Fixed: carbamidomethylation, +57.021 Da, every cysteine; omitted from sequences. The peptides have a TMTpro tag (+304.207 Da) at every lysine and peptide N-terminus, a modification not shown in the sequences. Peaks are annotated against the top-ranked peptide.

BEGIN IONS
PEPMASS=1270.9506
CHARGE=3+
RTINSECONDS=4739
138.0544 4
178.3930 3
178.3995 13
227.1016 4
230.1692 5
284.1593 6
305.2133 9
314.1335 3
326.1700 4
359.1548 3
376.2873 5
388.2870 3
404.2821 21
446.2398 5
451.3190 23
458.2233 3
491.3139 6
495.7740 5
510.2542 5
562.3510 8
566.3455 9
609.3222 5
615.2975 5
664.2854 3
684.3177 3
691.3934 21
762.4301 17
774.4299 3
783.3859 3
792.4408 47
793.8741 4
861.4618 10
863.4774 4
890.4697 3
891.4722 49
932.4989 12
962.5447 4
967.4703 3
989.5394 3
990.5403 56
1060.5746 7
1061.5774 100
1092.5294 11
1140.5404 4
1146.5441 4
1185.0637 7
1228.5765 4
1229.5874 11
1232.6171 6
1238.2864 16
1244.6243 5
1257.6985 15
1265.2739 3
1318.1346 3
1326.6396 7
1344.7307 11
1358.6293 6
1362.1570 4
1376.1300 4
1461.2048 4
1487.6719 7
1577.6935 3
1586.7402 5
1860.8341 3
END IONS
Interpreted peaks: [(227.1016, "int(PE)"), (284.1593, "int(PVS)"), (305.2133, "intact tag"), (314.1335, "int(SPE)"), (326.1700, "int(PEV)"), (359.1548, "int(TQE)"), (376.2873, "a1"), (404.2821, "b1"), (451.3190, "y1"), (458.2233, "int(EVTQ)"), (491.3139, "b2"), (510.2542, "int(PVSPE)"), (562.3510, "b3"), (566.3455, "y2"), (609.3222, "int(PVSPEV)"), (615.2975, "y8-H3PO4²⁺"), (664.2854, "y8²⁺"), (684.3177, "int(PEVTQE)"), (691.3934, "b4"), (762.4301, "b5"), (774.4299, "y4-H2O"), (792.4408, "y4"), (793.8741, "y11-H3PO4²⁺"), (861.4618, "y5-H3PO4"), (863.4774, "a6"), (891.4722, "b6"), (932.4989, "y6-H3PO4"), (962.5447, "a7"), (990.5403, "b7"), (1061.5774, "b8"), (1092.5294, "y7-H3PO4"), (1185.0637, "y18-H3PO4²⁺"), (1228.5765, "y19-H3PO4²⁺"), (1229.5874, "y8-H3PO4"), (1238.2864, "parent-H3PO4³⁺"), (1257.6985, "b10"), (1265.2739, "parent-NH3³⁺"), (1326.6396, "y21-H3PO4²⁺"), (1344.7307, "b11"), (1358.6293, "y9-H3PO4"), (1362.1570, "y22-H3PO4²⁺"), (1461.2048, "b25-H3PO4²⁺"), (1487.6719, "y10-H3PO4"), (1586.7402, "y11-H3PO4")]
Sequence: VSAEAEVAPVSPEVTQEVVEEHCAS[Phospho]PEDK (high, 99%)
Modified residues: phosphorylation on S25 | Formula: C147[13C]14H259N36[15N]4O61PS | Calculated monoisotopic mass: 3809.8204 Da | Explained intensity: 86% | Protein: Microtubule-associated protein 1B (MAP1B, P46821) | Protein positions: 1288-1316 | Taxon: Homo sapiens | Precursor neutral mass: 3809.830 Da | Residues the ladder does not order: P9-V10, P12-E21, H22-S25, P26-E27

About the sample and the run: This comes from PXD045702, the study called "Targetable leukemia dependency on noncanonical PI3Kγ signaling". Organism: Homo sapiens. Proteolysis: trypsin. Instrument: Orbitrap Fusion Lumos, HCD.